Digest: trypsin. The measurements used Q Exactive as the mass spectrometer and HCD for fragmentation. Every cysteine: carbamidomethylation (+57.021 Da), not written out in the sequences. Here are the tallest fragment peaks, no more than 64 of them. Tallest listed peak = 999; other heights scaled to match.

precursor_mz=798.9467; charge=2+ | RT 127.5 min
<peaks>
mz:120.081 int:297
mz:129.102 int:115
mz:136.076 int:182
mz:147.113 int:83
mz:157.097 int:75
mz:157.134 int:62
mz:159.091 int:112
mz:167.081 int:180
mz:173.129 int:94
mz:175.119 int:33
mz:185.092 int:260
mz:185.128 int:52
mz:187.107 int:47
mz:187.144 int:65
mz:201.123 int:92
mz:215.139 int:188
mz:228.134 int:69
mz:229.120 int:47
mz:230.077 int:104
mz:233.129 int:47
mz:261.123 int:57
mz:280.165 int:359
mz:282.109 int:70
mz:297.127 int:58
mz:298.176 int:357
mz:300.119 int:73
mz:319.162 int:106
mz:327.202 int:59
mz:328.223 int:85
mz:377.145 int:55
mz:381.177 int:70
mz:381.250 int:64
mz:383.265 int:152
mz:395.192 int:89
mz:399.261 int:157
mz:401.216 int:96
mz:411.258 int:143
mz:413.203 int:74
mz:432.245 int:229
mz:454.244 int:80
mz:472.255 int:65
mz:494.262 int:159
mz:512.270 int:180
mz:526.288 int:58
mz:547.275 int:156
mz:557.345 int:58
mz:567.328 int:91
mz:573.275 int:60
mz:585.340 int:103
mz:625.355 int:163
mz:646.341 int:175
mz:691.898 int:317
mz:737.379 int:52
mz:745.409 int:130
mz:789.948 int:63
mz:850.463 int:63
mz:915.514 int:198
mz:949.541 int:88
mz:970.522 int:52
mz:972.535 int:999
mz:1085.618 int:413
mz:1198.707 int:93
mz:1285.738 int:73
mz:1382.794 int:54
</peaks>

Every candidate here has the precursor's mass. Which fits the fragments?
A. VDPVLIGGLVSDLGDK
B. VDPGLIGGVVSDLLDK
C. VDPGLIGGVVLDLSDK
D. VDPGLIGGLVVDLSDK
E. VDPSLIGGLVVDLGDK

Answer: E
Count of matched b and y ions: 7 for A, 4 for B, 4 for C, 4 for D and 15 for E.

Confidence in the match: confident
Peak identities: 972.535 is y10, 1085.618 is y11, 280.165 is internal-PSL-H2O, 298.176 is internal-PSL, 691.898 is y14^2, 185.092 is internal-PS, 432.245 is y4, 915.514 is y9, 512.270 is b5, 167.081 is internal-PS-H2O, 646.341 is y6, 625.355 is b6, 494.262 is b5-H2O, 547.275 is y5, 411.258 is internal-PSLI, 745.409 is y7, 129.102 is y1-H2O, 319.162 is y3, 173.129 is internal-SL-CO, 1198.707 is y12, 201.123 is internal-SL, 147.113 is y1, 157.097 is internal-PS-CO, 413.203 is internal-DPSL, 1285.738 is y13, 300.119 is internal-DPS, 381.177 is b4-H2O, 282.109 is internal-DPS-H2O, 228.134 is internal-IGG, 327.202 is internal-GGLV, 1382.794 is y14, 187.107 is a2, 229.120 is internal-DL